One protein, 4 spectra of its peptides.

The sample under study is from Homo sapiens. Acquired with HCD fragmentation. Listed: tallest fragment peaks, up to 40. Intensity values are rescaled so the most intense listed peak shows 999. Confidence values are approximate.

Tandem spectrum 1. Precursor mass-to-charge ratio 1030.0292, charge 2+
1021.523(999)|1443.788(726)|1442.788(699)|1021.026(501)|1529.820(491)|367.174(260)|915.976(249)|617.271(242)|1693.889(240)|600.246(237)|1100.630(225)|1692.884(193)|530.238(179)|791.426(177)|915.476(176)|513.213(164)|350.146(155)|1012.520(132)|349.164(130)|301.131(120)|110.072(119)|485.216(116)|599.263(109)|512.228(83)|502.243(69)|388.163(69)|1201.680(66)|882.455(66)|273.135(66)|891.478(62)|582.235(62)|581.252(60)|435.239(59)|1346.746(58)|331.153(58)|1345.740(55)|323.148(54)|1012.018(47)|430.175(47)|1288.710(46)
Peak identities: {"435.239": "y3 +RPY", "791.426": "y6 +GWL", "1100.630": "y9 +PLV", "1201.680": "y10 +T", "1288.710": "y11 +S", "1345.740": "y12 +G", "1442.788": "y13 +P", "1529.820": "y14 +S", "1692.884": "y15 +Y", "915.476": "y16²⁺ +H", "367.174": "b3 +QTH", "530.238": "b4 +Y", "617.271": "b5 +S", "349.164": "b3-H2O", "350.146": "b3-NH3", "512.228": "b4-H2O", "513.213": "b4-NH3", "599.263": "b5-H2O", "600.246": "b5-NH3", "882.455": "b16-NH3²⁺", "502.243": "a4", "1021.026": "precursor-H2O²⁺", "1021.523": "precursor-NH3²⁺", "273.135": "internal-HY-CO", "301.131": "internal-HY", "388.163": "internal-HYS", "485.216": "internal-HYSP", "110.072": "Imm-H", "915.976": "y16²⁺ M+1", "1346.746": "y12 M+1", "1443.788": "y13 M+1", "1693.889": "y15 M+1"}
Ranked matches:
1. QTHYSPGSTPLVGWLRPY | high

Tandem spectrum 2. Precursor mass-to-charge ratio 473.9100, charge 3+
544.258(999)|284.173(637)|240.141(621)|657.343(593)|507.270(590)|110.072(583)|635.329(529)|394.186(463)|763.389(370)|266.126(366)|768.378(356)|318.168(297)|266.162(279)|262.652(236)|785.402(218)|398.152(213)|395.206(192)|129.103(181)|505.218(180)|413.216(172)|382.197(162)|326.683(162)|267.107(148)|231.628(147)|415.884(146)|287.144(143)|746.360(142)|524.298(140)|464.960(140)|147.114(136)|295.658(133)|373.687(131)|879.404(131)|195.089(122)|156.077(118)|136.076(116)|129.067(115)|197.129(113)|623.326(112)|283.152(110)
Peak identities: {"147.114": "y1 +K", "284.173": "y2 +H", "413.216": "y3 +E", "544.258": "y4 +M", "657.343": "y5 +I", "785.402": "y6 +Q", "129.067": "b2 +AG", "266.126": "b3 +H", "394.186": "b4 +Q", "507.270": "b5 +L", "635.329": "b6 +Q", "318.168": "b6²⁺", "763.389": "b7 +Q", "382.197": "b7²⁺", "129.103": "y1-H2O", "266.162": "y2-H2O", "395.206": "y3-H2O", "768.378": "y6-NH3", "746.360": "b7-NH3", "373.687": "b7-NH3²⁺", "195.089": "internal-GH", "398.152": "internal-MEH", "110.072": "Imm-H"}
Ranked matches:
1. AGHQLQQIMEHK | fairly high

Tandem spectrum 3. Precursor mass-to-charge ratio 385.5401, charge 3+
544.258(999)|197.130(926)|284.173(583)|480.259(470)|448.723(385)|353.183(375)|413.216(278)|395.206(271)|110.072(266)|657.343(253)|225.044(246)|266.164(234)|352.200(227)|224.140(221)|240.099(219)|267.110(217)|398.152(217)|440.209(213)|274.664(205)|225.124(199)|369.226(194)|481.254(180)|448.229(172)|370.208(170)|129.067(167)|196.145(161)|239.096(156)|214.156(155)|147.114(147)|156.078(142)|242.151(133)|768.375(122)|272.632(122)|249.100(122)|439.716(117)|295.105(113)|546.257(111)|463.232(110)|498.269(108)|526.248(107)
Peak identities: {"147.114": "y1 +K", "284.173": "y2 +H", "413.216": "y3 +E", "544.258": "y4 +M", "272.632": "y4²⁺", "657.343": "y5 +I", "242.151": "b2 +QL", "370.208": "b3 +Q", "498.269": "b4 +Q", "266.164": "y2-H2O", "395.206": "y3-H2O", "526.248": "y4-H2O", "768.375": "y6-NH3", "448.229": "y7-H2O²⁺", "448.723": "y7-NH3²⁺", "224.140": "b2-H2O", "225.124": "b2-NH3", "352.200": "b3-H2O", "353.183": "b3-NH3", "480.259": "b4-H2O", "214.156": "a2", "249.100": "internal-EH-H2O", "267.110": "internal-EH", "398.152": "internal-MEH", "110.072": "Imm-H"}
Ranked matches:
1. QLQQIMEHK | high

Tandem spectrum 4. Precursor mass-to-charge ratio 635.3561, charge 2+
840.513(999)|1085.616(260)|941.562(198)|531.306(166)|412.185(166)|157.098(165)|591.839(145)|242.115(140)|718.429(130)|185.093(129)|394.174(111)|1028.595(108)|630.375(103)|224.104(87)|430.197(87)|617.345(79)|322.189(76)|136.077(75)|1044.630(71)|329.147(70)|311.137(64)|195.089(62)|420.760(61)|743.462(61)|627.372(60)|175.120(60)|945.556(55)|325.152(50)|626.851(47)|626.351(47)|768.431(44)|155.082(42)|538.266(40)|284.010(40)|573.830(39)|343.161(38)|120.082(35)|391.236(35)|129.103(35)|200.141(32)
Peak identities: {"175.120": "y1 +R", "531.306": "y4 +GWL", "630.375": "y5 +V", "743.462": "y6 +L", "840.513": "y7 +P", "420.760": "y7²⁺", "941.562": "y8 +T", "1028.595": "y9 +S", "1085.616": "y10 +G", "591.839": "y11²⁺ +P", "185.093": "b2 +SP", "242.115": "b3 +G", "329.147": "b4 +S", "430.197": "b5 +T", "224.104": "b3-H2O", "311.137": "b4-H2O", "412.185": "b5-H2O", "157.098": "a2", "626.351": "precursor-H2O²⁺", "155.082": "internal-PG", "343.161": "internal-PGST", "626.851": "precursor-H2O²⁺ M+1"}
Ranked matches:
1. SPGSTPLVGWLR | high

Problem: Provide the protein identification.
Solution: Snurportin-1 (SNUPN, O95149).

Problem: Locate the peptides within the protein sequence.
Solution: QTHYSPGSTPLVGWLRPY (263-280), SPGSTPLVGWLR (267-278), AGHQLQQIMEHK (302-313), QLQQIMEHK (305-313).

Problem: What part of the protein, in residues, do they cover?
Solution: 8% coverage, from 30 of 360 residues.